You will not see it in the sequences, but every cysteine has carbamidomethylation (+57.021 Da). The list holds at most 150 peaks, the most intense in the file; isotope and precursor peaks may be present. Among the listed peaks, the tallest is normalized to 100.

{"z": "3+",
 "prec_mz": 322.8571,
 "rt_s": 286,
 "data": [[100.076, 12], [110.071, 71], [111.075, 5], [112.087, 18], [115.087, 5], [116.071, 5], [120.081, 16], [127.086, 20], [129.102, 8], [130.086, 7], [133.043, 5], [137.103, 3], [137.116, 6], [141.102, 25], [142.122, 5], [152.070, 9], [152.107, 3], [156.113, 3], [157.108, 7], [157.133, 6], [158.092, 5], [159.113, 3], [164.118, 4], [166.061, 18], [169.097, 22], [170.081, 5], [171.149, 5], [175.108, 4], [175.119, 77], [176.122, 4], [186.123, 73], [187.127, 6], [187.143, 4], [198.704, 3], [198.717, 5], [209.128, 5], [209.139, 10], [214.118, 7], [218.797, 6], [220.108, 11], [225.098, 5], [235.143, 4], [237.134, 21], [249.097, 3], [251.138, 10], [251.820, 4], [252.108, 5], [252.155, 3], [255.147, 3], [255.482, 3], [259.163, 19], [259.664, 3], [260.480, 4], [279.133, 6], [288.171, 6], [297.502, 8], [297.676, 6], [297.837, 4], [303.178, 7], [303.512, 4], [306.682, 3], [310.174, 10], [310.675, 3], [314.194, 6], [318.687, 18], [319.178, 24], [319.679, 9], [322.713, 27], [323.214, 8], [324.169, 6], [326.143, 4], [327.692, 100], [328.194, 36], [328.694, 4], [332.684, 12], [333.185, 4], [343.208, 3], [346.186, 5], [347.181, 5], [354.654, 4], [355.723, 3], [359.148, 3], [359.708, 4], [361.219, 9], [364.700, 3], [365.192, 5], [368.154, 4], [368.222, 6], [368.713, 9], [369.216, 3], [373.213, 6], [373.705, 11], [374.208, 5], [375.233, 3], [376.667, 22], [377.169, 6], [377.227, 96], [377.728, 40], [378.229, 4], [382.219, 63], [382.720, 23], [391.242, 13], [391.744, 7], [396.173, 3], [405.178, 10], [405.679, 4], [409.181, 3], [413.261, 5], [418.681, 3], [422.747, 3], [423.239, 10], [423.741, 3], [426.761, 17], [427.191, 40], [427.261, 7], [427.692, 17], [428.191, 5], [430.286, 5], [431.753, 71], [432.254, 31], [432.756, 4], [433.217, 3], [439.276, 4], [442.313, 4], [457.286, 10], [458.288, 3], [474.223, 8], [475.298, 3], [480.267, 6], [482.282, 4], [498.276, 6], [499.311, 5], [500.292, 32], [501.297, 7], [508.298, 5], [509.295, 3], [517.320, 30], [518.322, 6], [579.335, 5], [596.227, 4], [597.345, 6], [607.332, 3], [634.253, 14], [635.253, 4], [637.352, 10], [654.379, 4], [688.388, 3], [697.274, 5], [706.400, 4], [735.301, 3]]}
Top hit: NVVHSVRR
Probability: 99%
Not ruled out: none found
Chemical formula: C40H71N17O11; Error: -2.5 ppm; Cleavages seen: 6 of 7; Precursor neutral mass: 965.549 Da
Ion assignments: 327.692 is y(5) 2+; 377.227 is y(6) 2+; 175.119 is y(1); 186.123 is a(2); 110.071 is imm. H; 377.728 is y(6) 2+ isotope; 328.194 is y(5) 2+ isotope; 500.292 is y(4)-NH3; 517.320 is y(4); 319.178 is y(5)-NH3 2+; 237.134 is internal-VH; 259.163 is y(4) 2+; 112.087 is imm. R-NH3; 318.687 is y(5)-H2O 2+; 426.761 is y(7) 2+; 209.139 is internal-VH-CO; 637.352 is y(5)-NH3; 319.679 is y(5)-NH3 2+ isotope; 368.713 is y(6)-NH3 2+; 427.261 is y(7) 2+ isotope; 214.118 is b(2); 157.108 is y(1)-H2O; 501.297 is y(4)-NH3 isotope; 518.322 is y(4) isotope; 368.222 is y(6)-H2O 2+; 187.127 is a(2) isotope; 480.267 is internal-HSVR; 218.797 is y(5) 3+; 314.194 is y(2)-NH3; 158.092 is y(1)-NH3; 225.098 is internal-HS; 499.311 is y(4)-H2O; 413.261 is y(3)-NH3; 430.286 is y(3); 111.075 is imm. H isotope; 328.694 is y(5) 2+ 2nd isotope; 378.229 is y(6) 2+ 2nd isotope; 251.820 is y(6) 3+; 654.379 is y(5); 176.122 is y(1) isotope; 259.664 is y(4) 2+ isotope; 369.216 is y(6)-NH3 2+ isotope; 252.155 is y(6) 3+ isotope; 433.217 is b(4)-NH3; 343.208 is internal-SVR

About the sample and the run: The sample was sourced from Homo sapiens. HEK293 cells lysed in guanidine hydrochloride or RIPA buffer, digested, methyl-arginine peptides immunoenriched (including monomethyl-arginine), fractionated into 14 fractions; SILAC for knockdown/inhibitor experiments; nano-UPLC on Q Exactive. Sample details: strain: HEK293; material: cells; extract: total proteome; method: SILAC labelling; fraction: 03. Digestion: trypsin. Fragmentation was carried out by HCD.